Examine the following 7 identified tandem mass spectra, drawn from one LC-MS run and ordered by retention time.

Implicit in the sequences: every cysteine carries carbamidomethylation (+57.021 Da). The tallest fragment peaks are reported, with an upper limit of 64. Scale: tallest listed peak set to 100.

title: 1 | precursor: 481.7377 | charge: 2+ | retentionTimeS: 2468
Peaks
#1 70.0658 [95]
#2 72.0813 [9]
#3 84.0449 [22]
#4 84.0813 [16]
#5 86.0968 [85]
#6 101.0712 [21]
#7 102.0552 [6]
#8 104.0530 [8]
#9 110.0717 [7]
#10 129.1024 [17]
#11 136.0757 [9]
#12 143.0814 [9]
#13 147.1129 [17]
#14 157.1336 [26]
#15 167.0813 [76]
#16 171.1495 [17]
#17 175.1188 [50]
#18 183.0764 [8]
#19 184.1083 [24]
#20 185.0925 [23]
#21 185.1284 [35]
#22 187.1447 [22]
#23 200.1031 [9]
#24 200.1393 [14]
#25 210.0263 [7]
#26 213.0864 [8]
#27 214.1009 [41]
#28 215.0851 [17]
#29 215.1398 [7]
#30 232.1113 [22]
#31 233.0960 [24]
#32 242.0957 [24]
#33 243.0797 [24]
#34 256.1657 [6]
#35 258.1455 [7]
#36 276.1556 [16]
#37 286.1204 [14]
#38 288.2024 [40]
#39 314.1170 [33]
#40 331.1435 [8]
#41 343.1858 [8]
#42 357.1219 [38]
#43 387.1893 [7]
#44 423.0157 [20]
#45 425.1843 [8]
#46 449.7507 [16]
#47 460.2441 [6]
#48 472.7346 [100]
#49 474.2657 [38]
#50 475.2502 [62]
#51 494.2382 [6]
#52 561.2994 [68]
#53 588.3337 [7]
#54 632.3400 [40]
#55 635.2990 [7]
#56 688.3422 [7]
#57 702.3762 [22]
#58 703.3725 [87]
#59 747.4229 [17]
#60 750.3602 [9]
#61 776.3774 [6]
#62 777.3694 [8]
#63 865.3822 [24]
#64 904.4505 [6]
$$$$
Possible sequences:
* QMAASGELR	near certain, 99%
Molecular formula: C38H67N13O14S; Calculated mass: 961.4651 Da; Error: -4.4 ppm; Backbone bonds with an ion: 6 of 8; Order not shown by the fragments: Q1-M2, G6-E7
Annotated peaks:
- immonium E-H2O, 84.0449
- immonium L/I, 86.0968
- a1, 101.0712
- immonium E, 102.0552
- immonium M, 104.0530
- internal-AA, 143.0814
- y1, 175.1188
- a2, 232.1113
- b2-H2O, 242.0957
- b2-NH3, 243.0797
- y2, 288.2024
- b3-NH3, 314.1170
- b3, 331.1435
- y7-H2O^2+, 343.1858
- internal-SGEL, 387.1893
- prec-H2O^2+, 472.7346
- y4, 474.2657
- y5, 561.2994
- y6, 632.3400
- y7, 703.3725

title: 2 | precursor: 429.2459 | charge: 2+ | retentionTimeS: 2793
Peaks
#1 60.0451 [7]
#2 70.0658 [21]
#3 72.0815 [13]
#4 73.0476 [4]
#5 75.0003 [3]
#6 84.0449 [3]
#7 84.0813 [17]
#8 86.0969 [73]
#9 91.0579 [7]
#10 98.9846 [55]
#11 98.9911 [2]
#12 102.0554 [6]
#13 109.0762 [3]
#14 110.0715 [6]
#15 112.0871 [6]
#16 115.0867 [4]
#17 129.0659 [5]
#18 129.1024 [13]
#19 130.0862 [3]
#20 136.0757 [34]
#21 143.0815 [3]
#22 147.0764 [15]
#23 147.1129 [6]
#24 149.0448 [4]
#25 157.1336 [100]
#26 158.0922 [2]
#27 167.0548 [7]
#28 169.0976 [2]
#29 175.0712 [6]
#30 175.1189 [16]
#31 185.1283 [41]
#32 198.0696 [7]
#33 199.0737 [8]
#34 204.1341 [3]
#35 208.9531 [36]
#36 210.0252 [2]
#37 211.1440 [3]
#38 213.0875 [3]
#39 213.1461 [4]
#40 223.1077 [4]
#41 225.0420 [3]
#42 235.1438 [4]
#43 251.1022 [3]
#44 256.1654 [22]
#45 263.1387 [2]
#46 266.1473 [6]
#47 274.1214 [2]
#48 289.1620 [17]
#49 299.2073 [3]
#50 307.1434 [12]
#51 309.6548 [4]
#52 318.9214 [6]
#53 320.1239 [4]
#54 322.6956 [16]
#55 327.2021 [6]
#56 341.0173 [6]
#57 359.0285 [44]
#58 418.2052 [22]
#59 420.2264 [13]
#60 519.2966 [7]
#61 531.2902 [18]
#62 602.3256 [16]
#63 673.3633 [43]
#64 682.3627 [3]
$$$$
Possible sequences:
* AIAAIEGGR	near certain, 99%
Molecular formula: C36H64N12O12; Calculated mass: 856.4767 Da; Error: +0.7 ppm; Backbone bonds with an ion: 6 of 8; Order not shown by the fragments: A1-I2
Annotated peaks:
- immonium E-H2O, 84.0449
- immonium L/I, 86.0969
- immonium E, 102.0554
- immonium R-NH3, 112.0871
- internal-AA-CO, 115.0867
- internal-AA, 143.0815
- a2, 157.1336
- y1-NH3, 158.0922
- y1, 175.1189
- b2, 185.1283
- b3, 256.1654
- y5^2+, 266.1473
- y3, 289.1620
- a4, 299.2073
- b4, 327.2021
- y4, 418.2052
- y5, 531.2902
- y6, 602.3256
- y7, 673.3633

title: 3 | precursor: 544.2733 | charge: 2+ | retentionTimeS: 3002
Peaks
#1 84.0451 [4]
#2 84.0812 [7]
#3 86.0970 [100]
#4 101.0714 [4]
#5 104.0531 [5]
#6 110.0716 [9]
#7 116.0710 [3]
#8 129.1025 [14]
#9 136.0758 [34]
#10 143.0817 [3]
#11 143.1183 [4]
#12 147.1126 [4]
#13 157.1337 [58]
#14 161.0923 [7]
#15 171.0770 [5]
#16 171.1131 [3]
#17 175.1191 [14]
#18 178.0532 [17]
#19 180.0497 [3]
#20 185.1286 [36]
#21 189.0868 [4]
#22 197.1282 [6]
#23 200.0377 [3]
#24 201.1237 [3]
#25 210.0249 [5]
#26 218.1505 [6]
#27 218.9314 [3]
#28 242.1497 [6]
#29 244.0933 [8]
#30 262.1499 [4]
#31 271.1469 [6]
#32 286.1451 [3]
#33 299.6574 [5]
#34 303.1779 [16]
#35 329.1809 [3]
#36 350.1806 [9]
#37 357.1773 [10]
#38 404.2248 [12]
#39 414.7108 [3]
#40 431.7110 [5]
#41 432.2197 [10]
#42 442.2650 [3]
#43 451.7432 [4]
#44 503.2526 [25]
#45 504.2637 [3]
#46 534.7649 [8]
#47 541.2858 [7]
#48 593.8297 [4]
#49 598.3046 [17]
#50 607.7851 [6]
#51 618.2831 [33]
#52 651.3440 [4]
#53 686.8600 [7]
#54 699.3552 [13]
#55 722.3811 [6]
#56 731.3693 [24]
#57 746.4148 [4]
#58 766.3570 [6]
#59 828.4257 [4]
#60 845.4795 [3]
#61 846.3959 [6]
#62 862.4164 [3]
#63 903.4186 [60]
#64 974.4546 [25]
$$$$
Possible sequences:
* LAGDLDAEQR	near certain, 99%
Molecular formula: C44H74N14O18; Calculated mass: 1086.5306 Da; Error: +1.4 ppm; Backbone bonds with an ion: 9 of 9; Order not shown by the fragments: none
Annotated peaks:
- immonium E-H2O, 84.0451
- immonium L/I, 86.0970
- immonium Q, 101.0714
- a2, 157.1337
- y1, 175.1191
- b2, 185.1286
- b3, 242.1497
- internal-AGD, 244.0933
- y2, 303.1779
- a4, 329.1809
- b4, 357.1773
- y3, 432.2197
- y4, 503.2526
- y5, 618.2831
- y6, 731.3693
- y7, 846.3959
- y8, 903.4186
- y9, 974.4546

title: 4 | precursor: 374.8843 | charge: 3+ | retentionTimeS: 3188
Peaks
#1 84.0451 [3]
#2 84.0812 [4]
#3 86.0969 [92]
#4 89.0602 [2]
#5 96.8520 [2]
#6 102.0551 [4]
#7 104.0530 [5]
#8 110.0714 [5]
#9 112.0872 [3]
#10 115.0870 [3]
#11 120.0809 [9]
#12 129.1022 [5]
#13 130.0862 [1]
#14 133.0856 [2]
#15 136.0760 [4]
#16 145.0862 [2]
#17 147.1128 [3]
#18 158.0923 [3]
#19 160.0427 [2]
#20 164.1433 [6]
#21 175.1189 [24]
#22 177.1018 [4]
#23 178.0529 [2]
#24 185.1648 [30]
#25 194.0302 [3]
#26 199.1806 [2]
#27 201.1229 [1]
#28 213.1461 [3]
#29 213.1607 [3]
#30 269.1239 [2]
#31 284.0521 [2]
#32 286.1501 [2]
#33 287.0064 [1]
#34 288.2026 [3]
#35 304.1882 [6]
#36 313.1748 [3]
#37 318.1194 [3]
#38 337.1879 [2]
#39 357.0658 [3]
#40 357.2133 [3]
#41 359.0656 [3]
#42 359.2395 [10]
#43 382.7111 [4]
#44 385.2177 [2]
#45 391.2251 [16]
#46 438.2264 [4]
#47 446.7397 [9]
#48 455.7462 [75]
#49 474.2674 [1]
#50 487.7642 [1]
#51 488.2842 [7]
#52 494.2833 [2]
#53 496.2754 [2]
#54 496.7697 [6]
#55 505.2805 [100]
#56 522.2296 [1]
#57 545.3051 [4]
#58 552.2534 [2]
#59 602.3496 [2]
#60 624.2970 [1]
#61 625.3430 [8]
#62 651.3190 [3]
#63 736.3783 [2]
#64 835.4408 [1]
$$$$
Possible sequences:
* LVERHEALR	near certain, 99%
Molecular formula: C48H83N17O14; Calculated mass: 1121.6305 Da; Error: +0.5 ppm; Backbone bonds with an ion: 8 of 8; Order not shown by the fragments: none
Annotated peaks:
- immonium E-H2O, 84.0451
- immonium L/I, 86.0969
- immonium E, 102.0551
- immonium H, 110.0714
- immonium R-NH3, 112.0872
- y1-NH3, 158.0923
- y1, 175.1189
- a2, 185.1648
- b2, 213.1607
- internal-ER, 286.1501
- y2, 288.2026
- y5^2+, 313.1748
- y8^3+, 337.1879
- y3, 359.2395
- b6^2+, 382.7111
- internal-VER, 385.2177
- y6^2+, 391.2251
- y7-H2O^2+, 446.7397
- y7^2+, 455.7462
- y4, 488.2842
- y8-H2O^2+, 496.2754
- y8-NH3^2+, 496.7697
- y8^2+, 505.2805
- internal-ERHE, 552.2534
- y5, 625.3430
- b7, 835.4408

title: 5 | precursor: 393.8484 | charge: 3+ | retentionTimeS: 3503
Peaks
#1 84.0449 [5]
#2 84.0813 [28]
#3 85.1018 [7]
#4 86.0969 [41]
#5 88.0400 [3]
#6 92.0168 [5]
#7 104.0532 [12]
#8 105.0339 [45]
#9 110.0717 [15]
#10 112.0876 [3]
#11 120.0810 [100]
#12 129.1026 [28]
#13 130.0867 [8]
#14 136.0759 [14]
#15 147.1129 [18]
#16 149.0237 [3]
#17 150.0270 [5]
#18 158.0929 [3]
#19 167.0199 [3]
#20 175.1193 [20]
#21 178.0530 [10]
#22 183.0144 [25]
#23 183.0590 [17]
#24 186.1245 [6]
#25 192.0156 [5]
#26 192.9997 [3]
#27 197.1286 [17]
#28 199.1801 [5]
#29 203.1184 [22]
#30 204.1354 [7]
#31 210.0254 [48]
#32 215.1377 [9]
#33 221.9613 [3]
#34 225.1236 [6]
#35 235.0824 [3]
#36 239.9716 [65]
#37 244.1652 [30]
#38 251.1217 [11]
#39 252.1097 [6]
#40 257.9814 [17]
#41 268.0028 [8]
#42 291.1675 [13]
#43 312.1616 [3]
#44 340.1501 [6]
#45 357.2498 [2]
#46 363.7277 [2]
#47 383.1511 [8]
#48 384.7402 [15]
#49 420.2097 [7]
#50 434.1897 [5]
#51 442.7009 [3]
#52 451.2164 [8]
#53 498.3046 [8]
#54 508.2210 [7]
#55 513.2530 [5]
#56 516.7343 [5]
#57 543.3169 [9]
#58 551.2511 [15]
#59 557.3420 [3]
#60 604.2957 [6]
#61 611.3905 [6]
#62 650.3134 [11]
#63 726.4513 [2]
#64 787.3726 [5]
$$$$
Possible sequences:
* FMNHVMESGK	near certain, 99%
Molecular formula: C50H78N14O15S2; Calculated mass: 1178.5212 Da; Error: +1.8 ppm; Backbone bonds with an ion: 9 of 9; Order not shown by the fragments: none
Annotated peaks:
- immonium E-H2O, 84.0449
- immonium K-NH3, 84.0813
- immonium M, 104.0532
- immonium H, 110.0717
- immonium F, 120.0810
- y1-H2O, 129.1026
- y1-NH3, 130.0867
- y1, 147.1129
- y2-H2O, 186.1245
- y2, 204.1354
- a2, 251.1217
- y3, 291.1675
- internal-MNH, 383.1511
- y4, 420.2097
- y8-NH3^2+, 442.7009
- y8^2+, 451.2164
- y9-NH3^2+, 508.2210
- y9^2+, 516.7343
- y5, 551.2511
- y6, 650.3134
- y7, 787.3726

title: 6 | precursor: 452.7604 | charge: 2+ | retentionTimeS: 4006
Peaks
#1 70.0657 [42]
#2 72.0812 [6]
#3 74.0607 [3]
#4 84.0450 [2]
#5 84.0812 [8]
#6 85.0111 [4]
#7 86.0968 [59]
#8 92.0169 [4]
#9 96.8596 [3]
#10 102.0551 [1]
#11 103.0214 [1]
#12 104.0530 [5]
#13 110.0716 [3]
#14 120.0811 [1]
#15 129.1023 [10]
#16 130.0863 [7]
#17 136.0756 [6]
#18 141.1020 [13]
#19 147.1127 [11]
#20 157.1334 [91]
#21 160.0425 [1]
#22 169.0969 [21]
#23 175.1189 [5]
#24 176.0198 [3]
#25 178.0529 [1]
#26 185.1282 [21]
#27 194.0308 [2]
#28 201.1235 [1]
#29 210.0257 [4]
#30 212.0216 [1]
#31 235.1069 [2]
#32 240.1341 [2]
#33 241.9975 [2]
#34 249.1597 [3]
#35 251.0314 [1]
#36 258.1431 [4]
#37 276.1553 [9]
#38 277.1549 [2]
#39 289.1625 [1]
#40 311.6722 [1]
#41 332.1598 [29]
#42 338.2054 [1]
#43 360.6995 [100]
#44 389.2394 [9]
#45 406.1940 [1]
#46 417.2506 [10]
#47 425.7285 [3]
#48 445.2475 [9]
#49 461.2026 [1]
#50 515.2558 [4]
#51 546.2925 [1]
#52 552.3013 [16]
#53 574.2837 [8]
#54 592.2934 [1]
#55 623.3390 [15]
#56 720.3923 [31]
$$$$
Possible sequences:
* ALPAYIEK	near certain, 99%
Molecular formula: C43H69N9O12; Calculated mass: 903.5066 Da; Error: -0.4 ppm; Backbone bonds with an ion: 6 of 7; Order not shown by the fragments: A1-L2
Annotated peaks:
- immonium P, 70.0657
- immonium E-H2O, 84.0450
- immonium K-NH3, 84.0812
- immonium L/I, 86.0968
- immonium E, 102.0551
- y1-H2O, 129.1023
- y1-NH3, 130.0863
- immonium Y, 136.0756
- internal-PA-CO, 141.1020
- y1, 147.1127
- a2, 157.1334
- internal-PA, 169.0969
- b2, 185.1282
- internal-AY, 235.1069
- internal-YI-CO, 249.1597
- y2-H2O, 258.1431
- y2, 276.1553
- internal-YI, 277.1549
- internal-PAY, 332.1598
- y6^2+, 360.6995
- y3, 389.2394
- internal-YIE, 406.1940
- internal-LPAY, 445.2475
- y4, 552.3013
- internal-PAYIE, 574.2837
- y5, 623.3390
- y6, 720.3923

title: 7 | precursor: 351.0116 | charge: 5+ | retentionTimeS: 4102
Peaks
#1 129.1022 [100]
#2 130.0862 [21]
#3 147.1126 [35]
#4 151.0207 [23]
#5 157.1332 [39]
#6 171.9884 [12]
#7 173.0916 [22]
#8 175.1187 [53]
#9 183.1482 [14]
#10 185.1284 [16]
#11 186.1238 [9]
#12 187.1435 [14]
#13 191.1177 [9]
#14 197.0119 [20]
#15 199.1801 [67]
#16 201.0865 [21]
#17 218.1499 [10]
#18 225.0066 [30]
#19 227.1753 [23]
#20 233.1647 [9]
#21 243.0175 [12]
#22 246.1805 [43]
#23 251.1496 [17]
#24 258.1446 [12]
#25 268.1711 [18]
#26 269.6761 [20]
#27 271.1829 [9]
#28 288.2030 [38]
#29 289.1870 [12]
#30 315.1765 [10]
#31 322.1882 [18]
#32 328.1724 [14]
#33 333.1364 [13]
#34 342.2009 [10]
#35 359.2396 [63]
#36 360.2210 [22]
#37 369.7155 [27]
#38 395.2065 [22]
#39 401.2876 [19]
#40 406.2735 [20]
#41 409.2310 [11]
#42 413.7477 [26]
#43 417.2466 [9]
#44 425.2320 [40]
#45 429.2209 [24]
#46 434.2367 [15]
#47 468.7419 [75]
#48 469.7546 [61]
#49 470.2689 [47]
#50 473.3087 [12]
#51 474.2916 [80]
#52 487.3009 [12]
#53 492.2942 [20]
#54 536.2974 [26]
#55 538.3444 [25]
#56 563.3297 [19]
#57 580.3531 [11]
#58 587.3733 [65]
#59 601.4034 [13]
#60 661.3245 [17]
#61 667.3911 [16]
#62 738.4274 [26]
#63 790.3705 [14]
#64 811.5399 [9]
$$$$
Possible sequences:
* TGRNPQTGKPIKIAAAK	very likely, 90%
Molecular formula: C76H135N25O22; Calculated mass: 1750.0214 Da; Error: +0.2 ppm; Backbone bonds with an ion: 9 of 16; Order not shown by the fragments: T1-R3, P5-K9, P10-I11
Annotated peaks:
- y1-H2O, 129.1022
- y1-NH3, 130.0862
- y1, 147.1126
- y2, 218.1499
- y8^3+, 271.1829
- y3, 289.1870
- b3, 315.1765
- y4, 360.2210
- y8^2+, 406.2735
- b4, 429.2209
- y5, 473.3087
- y6, 601.4034
- y8, 811.5399
Likely interfering peptide: LAEAEHLLR, 3+, precursor 351.20. Ions: y1 175.1187, b2 185.1284, y2 288.2030, y3 401.2876, y4 538.3444, y5 667.3911, y6 738.4274

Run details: The sample originates from Pseudomonas aeruginosa PAO1. Cells lysed by sonication; protein precipitated with ammonium acetate in methanol, reduced, alkylated and digested with trypsin; nanoLC-MS/MS on an EASY-nLC 1000 with a Q Exactive Plus, label-free shotgun proteomics. Recorded for this sample: strain: PAO1; material: cell lysate; medium: iron-starvation medium. Enzyme used for proteolysis: trypsin.